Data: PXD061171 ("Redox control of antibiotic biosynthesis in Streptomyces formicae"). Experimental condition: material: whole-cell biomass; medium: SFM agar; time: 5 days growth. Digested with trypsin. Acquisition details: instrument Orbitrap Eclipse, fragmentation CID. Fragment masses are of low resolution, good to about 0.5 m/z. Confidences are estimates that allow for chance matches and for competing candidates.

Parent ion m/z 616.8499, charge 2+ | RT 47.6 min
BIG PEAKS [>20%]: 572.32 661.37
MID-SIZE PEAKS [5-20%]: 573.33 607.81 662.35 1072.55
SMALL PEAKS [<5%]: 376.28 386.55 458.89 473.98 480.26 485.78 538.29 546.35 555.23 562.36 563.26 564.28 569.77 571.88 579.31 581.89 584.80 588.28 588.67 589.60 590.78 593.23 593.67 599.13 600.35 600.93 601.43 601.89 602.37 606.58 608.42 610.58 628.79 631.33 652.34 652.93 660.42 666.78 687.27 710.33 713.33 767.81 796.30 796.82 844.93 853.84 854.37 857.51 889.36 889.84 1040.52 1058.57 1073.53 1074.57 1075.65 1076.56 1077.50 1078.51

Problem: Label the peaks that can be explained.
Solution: 572.32 = y_5 | 857.51 = y_8 +GID | 376.28 = b_1 +(tmtpro)-A | 661.37 = b_4 +GID | 607.81 = precursor-H2O^2 | 573.33 = y_5+i | 662.35 = b_4+i

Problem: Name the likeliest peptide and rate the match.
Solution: (tmtpro)-AGIDPNSVR
Confidence: 0.90
Could also be: none close

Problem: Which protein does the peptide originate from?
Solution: Malonyl CoA-acyl carrier protein transacylase (KY5_7336, A0A291QLK1), residues 138 to 146.

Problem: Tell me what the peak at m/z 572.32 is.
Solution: The peak at m/z 572.32 is y_5: the last 5 residues (PNSVR), charge 1+.